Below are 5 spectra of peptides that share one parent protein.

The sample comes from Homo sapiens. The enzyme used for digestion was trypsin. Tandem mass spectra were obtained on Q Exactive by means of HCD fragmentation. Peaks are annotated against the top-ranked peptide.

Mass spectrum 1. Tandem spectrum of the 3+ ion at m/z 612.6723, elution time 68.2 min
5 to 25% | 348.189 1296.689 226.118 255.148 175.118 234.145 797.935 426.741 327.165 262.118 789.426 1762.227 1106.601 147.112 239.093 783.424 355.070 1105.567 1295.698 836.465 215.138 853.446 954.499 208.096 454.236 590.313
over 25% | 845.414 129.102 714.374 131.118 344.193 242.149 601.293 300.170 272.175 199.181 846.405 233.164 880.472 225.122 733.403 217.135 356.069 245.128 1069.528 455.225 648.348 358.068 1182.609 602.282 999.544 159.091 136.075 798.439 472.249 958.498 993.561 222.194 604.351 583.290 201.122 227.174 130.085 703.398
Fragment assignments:
ion	m/z
y1 +K	147.11
y2 +S	234.15
y3 +N	348.19
y5 +LE	590.31
y6 +L	703.40
y8 +HN	954.50
y9 +D	1069.53
y10 +L	1182.61
y11 +I	1295.70
y11²⁺	648.35
y13²⁺ +WL	797.94
b2 +LQ	242.15
y1-H2O	129.10
y1-NH3	130.09
y10-NH3²⁺	583.29
y13-NH3²⁺	789.43
y14-NH3²⁺	853.45
b2-NH3	225.12
imm W	159.09
y13²⁺ isotope	798.44
Assignment: LQWLILDHNLLENSK, probability 99%

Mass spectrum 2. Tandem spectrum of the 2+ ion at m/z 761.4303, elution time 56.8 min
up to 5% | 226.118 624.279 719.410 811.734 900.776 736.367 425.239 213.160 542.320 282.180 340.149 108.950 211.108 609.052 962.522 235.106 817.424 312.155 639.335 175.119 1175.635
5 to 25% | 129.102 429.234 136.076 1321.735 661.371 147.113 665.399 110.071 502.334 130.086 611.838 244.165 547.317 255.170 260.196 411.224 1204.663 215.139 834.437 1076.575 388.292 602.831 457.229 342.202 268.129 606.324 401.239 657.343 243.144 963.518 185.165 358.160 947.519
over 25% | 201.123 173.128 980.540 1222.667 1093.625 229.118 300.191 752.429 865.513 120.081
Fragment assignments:
ion	m/z
y1 +K	147.11
y2 +L	260.20
y3 +K	388.29
y4 +N	502.33
y5 +Y	665.40
y6 +S	752.43
y7 +L	865.51
y8 +D	980.54
y9 +L	1093.63
y9²⁺	547.32
y10 +E	1222.67
y10²⁺	611.84
y11 +V	1321.74
y11²⁺	661.37
b2 +SL	201.12
b3 +V	300.19
b4 +E	429.23
b5 +L	542.32
b6 +D	657.34
y1-H2O	129.10
y1-NH3	130.09
y8-H2O	962.52
y8-NH3	963.52
y10-H2O	1204.66
y10-H2O²⁺	602.83
b3-H2O	282.18
b4-H2O	411.22
b6-H2O	639.34
a2	173.13
a4	401.24
int LV-CO	185.17
int VE-H2O	211.11
int LV	213.16
int VE	229.12
int NK	243.14
int ELD-H2O	340.15
int LVE	342.20
int ELD	358.16
int VELD	457.23
imm Y	136.08
Assignment: SLVELDLSYNKLK, probability 99%

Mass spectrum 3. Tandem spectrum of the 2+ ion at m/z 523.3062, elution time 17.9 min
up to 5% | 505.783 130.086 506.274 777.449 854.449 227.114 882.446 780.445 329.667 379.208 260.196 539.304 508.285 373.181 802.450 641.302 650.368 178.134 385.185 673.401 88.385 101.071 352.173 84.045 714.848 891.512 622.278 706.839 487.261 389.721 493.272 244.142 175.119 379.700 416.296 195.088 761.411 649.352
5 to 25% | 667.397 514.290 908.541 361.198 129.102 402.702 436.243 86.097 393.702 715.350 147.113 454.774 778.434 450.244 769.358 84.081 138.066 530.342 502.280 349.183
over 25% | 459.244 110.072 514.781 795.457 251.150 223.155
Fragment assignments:
ion	m/z
y1 +K	147.11
y2 +L	260.20
y3 +R	416.30
y4 +N	530.34
y5 +H	667.40
y6 +Q	795.46
y7 +L	908.54
y7²⁺	454.77
b2 +HL	251.15
b3 +Q	379.21
y1-H2O	129.10
y1-NH3	130.09
y5-NH3	650.37
y6-NH3	778.43
y6-NH3²⁺	389.72
y7-NH3	891.51
b3-H2O	361.20
a2	223.16
imm Q-NH3	84.05
imm K-NH3	84.08
imm L/I	86.10
imm Q	101.07
imm H	110.07
Assignment: HLQHNRLK, probability 99%

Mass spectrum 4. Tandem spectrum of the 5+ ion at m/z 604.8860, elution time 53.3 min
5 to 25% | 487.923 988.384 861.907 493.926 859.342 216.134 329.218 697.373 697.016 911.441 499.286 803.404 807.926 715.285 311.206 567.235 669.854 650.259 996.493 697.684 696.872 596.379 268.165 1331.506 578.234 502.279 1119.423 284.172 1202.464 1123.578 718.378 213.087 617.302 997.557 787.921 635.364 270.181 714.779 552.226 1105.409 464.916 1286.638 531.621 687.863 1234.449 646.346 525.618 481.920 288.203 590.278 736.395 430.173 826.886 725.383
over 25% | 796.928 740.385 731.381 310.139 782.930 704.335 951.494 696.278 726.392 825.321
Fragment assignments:
ion	m/z
y2 +LR	288.20
y3 +C[+305.0682]	696.28
y4 +E	825.32
y5 +Y	988.38
y6 +M	1119.42
y7 +D	1234.45
y8 +P	1331.51
y9²⁺ +P	714.78
b5	635.36
b11²⁺	646.35
b12²⁺ +T	696.87
b12³⁺	464.92
b13²⁺ +S	740.39
b13³⁺	493.93
b14²⁺ +L	796.93
b14³⁺	531.62
b17²⁺ +PPD	951.49
b12-H2O²⁺	687.86
b13-H2O²⁺	731.38
b14-H2O²⁺	787.92
int PD	213.09
int PPD	310.14
Assignment: HLRLDGNRISETSLPPDMYEC[+305.0682]LR, probability 90%

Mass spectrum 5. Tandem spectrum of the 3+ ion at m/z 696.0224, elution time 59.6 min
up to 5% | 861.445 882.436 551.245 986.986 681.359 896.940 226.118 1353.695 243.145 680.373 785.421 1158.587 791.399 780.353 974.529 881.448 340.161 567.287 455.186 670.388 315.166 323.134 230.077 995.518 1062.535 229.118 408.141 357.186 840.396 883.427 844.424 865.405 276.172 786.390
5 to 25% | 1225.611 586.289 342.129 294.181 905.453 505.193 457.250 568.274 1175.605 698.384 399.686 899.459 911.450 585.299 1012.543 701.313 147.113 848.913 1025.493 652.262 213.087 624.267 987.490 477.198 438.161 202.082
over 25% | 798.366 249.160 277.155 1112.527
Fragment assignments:
ion	m/z
y1 +K	147.11
y2 +F	294.18
y4 +EY	586.29
y5 +D	701.31
y6 +P	798.37
y6²⁺	399.69
y7 +I	911.45
y8 +N	1025.49
y9 +S	1112.53
y10 +I	1225.61
y11 +K	1353.70
y13²⁺ +NN	791.40
y14²⁺ +D	848.91
y15²⁺ +L	905.45
y16²⁺ +Y	986.99
b2 +LY	277.16
b7	861.45
b8 +I	974.53
b10 +SN	1175.61
b15²⁺	896.94
y2-H2O	276.17
y4-H2O	568.27
y6-H2O	780.35
y14-NH3²⁺	840.40
b7-NH3	844.42
b10-NH3	1158.59
a2	249.16
int SN	202.08
int PD	213.09
int LD	229.12
int DN	230.08
int NK	243.15
int ISN	315.17
int PDE	342.13
int NNK	357.19
int DEY	408.14
int PDEY	505.19
int PDEYF	652.26
y16²⁺ isotope	987.49
Assignment: LYLDNNKISNIPDEYFK, probability 99%

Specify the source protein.
Lumican (LUM, P51884).

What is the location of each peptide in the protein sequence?
LQWLILDHNLLENSK (92-106), HLQHNRLK (165-172), LYLDNNKISNIPDEYFK (210-226), SLVELDLSYNKLK (255-267), HLRLDGNRISETSLPPDMYECLR (308-330).

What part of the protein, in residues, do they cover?
Covered: 76 of 338 residues = 22%.